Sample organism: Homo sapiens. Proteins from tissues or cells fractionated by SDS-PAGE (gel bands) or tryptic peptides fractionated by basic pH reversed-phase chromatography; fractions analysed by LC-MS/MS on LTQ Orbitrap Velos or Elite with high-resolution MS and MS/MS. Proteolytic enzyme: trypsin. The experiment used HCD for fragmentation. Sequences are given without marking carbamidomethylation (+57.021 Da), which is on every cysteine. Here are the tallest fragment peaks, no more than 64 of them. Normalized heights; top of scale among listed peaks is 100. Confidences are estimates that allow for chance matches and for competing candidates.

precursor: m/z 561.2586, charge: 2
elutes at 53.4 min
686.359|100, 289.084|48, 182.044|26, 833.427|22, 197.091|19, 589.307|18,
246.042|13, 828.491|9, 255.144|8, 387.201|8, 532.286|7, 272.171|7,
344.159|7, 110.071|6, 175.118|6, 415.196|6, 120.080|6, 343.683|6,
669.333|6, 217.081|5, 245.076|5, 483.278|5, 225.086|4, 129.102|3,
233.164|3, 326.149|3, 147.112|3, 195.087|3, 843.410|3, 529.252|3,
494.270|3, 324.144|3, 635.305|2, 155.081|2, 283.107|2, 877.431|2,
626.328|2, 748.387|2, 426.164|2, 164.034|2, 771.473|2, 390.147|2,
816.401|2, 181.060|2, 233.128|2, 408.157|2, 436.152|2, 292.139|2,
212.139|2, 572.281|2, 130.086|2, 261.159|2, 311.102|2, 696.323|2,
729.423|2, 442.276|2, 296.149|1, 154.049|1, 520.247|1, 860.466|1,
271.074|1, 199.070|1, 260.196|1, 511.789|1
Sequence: (ac)-DMFPGPYPR - very high, 99%
PTMs: acetylation on the N-terminus
Calculated monoisotopic mass: 1120.5012 Da
Precursor mass error: +1.3 ppm
Matched intensity: 58%
Residues whose order the peaks leave open: D1-M2, P6-Y7
Fragment annotation: {"immonium F": 120.080, "PG internal": 155.081, "y1+": 175.118, "y2-NH3+": 255.144, "b2-H2O+": 271.074, "y2+": 272.171, "b2+": 289.084, "y6++": 343.683, "a3+": 408.157, "PGPY internal": 415.196, "b3+": 436.152, "y4+": 532.286, "y5-NH3+": 572.281, "y5+": 589.307, "y6-NH3+": 669.333, "y6+": 686.359, "y7-NH3+": 816.401, "y7+": 833.427}